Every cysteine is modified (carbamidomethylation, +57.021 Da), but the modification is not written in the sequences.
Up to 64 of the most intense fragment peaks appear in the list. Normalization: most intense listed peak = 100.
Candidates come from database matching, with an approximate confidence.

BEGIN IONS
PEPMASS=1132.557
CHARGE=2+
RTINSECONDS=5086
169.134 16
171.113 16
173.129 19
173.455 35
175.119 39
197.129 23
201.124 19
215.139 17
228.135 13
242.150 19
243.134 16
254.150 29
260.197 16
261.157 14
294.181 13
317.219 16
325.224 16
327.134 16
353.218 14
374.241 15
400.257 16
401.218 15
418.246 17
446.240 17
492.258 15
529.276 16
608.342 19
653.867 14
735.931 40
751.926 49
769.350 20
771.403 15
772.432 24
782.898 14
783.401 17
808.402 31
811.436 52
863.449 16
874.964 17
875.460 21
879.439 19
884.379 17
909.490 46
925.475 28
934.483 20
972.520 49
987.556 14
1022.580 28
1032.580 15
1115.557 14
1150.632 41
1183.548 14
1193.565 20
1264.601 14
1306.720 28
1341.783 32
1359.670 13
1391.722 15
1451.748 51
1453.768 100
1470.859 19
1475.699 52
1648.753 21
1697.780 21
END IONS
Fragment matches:
171.11: b2
242.15: b3
317.22: y3
400.26: y4-H2O
418.25: a5
446.24: b5
771.40: b8-H2O
863.45: y9
934.48: y10
1193.57: y13
1264.60: y14
1475.70: y16
Top hit: LGAFGLTEPNAGSDAGGTETTAVK
Estimated confidence: fairly confident
PTMs: none
Matched intensity: 16%
Neutral mass: 2263.099 Da
Residues whose order the peaks leave open: L1-G2, F4-G5, L6-E8, P9-N10, G12-D14, G16-T21, A22-K24

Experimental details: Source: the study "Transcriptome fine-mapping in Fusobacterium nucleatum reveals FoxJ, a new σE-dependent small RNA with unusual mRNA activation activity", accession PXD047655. Species sampled: Fusobacterium nucleatum subsp. nucleatum ATCC 23726. The sample: strain: ATCC 23726; material: cells; genome: NZ_CP028109.1. The peptides come from proteins digested with trypsin. The spectra come from Orbitrap Fusion, and fragmentation was by HCD.